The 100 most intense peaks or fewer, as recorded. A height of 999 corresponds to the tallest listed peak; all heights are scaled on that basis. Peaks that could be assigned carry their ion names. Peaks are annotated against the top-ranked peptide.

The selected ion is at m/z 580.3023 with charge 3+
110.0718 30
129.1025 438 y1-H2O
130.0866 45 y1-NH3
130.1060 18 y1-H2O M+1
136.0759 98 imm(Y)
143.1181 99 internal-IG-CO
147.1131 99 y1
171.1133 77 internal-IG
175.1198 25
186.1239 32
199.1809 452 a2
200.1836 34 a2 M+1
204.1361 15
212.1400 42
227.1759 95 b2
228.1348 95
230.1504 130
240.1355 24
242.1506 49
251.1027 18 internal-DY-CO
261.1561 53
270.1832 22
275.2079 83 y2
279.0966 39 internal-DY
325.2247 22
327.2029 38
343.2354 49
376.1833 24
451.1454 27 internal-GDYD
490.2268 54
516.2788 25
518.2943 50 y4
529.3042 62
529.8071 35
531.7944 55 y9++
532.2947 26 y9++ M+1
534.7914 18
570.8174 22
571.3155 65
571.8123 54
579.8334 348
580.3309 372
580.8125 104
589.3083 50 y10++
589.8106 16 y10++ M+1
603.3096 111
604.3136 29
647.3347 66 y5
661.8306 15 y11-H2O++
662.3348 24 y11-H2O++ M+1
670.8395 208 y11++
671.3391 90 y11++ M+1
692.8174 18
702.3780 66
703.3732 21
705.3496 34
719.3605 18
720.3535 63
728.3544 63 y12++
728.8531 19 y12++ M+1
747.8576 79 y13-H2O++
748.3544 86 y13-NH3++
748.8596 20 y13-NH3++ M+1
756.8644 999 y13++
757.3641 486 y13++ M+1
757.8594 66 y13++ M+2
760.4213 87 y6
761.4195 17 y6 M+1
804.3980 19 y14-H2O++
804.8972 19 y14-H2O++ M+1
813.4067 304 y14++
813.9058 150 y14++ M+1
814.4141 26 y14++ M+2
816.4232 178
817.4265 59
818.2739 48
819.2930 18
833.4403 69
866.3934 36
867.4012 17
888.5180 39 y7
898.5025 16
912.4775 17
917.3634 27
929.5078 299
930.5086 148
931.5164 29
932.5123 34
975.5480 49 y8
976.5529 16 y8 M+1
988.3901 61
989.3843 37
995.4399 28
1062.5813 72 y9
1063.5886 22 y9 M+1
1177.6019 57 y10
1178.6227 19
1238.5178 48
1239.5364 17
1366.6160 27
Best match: IIGDYDSSKIENEKK (confidence 99%)
Formula: C75H123N19O28
Precursor mass error: +3.8 ppm
Matched intensity: 59%
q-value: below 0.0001
Stretches of unproven order: N12-E13

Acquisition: The study's record names Nitratidesulfovibrio vulgaris str. Hildenborough and Methanococcus maripaludis S2. Sample conditions: treatment: monoculture; material: whole cells; medium: CCMA medium, anaerobic, 37 °C; time: stationary phase. Proteins were proteolysed with trypsin. Acquired on Orbitrap Exploris 480 with HCD.